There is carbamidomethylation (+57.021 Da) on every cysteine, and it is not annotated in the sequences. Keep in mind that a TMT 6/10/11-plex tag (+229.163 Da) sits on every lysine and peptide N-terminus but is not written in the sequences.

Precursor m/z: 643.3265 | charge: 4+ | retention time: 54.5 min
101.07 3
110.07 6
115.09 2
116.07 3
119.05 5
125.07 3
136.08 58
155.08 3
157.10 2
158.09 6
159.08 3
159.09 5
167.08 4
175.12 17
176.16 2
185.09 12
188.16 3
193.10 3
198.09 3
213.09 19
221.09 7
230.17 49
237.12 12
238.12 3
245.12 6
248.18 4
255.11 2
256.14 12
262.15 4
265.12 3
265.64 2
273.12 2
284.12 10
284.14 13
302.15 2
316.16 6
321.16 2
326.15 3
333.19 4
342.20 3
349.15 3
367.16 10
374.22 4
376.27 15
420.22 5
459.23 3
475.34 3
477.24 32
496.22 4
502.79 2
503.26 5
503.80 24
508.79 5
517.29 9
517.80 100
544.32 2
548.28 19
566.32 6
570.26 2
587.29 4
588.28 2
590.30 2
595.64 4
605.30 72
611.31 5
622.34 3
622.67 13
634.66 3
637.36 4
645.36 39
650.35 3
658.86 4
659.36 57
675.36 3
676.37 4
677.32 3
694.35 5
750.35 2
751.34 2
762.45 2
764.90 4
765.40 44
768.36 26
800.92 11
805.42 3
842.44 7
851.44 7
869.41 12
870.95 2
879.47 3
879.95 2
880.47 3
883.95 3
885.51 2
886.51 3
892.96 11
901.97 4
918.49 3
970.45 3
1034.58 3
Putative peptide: GSESSKPWPDATTYGAGSASR
P(correct): 0.99
Formula: C105[13C]8H174N28[15N]2O38
Calculated monoisotopic mass: 2569.2814 Da
Precursor mass error: -1.8 ppm
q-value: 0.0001
Organism: Mus musculus
Residues whose order the peaks leave open: G1-S2, P9-D10
Fragment annotation:
immonium Y	136.08
y_1-NH3	158.09
int. SA	159.08
immonium W	159.09
y_1	175.12
int. PD-CO	185.09
int. YG-CO	193.10
int. PD	213.09
int. YG	221.09
cleaved tag	230.17
int. TY-CO	237.12
y_2-NH3	245.12
int. PW-CO	256.14
y_2	262.15
int. TY	265.12
y_6-H2O^2	265.64
int. GAGS	273.12
int. PDA	284.12
int. PW	284.14
y_3-NH3	316.16
y_3	333.19
int. YGAG	349.15
b_2	374.22
y_4	420.22
y_5-H2O	459.23
y_5	477.24
int. PWPD	496.22
b_3	503.26
b_6-H2O^2	508.79
b_6^2	517.80
y_6	548.28
b_7^2	566.32
y_7-H2O	587.29
y_7-NH3	588.28
b_4	590.30
y_7	605.30
b_8-H2O^2	650.35
b_8^2	659.36
b_5	677.32
y_8-H2O	750.35
y_8-NH3	751.34
b_10^2	765.40
y_8	768.36
b_11^2	800.92
b_12-H2O^2	842.44
b_12^2	851.44
y_9	869.41
b_13-H2O^2	892.96
b_13^2	901.97
y_10	970.45
b_6	1034.58

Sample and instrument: Sample from Mus musculus. Sample conditions: material: CD4+ T cell blasts; extract: streptavidin affinity purification; mixed: p110δ-AviTag vs control pull-down, unstimulated vs TCR-stimulated. Protease used: trypsin. The spectra come from Q Exactive Plus, and fragmentation was by HCD.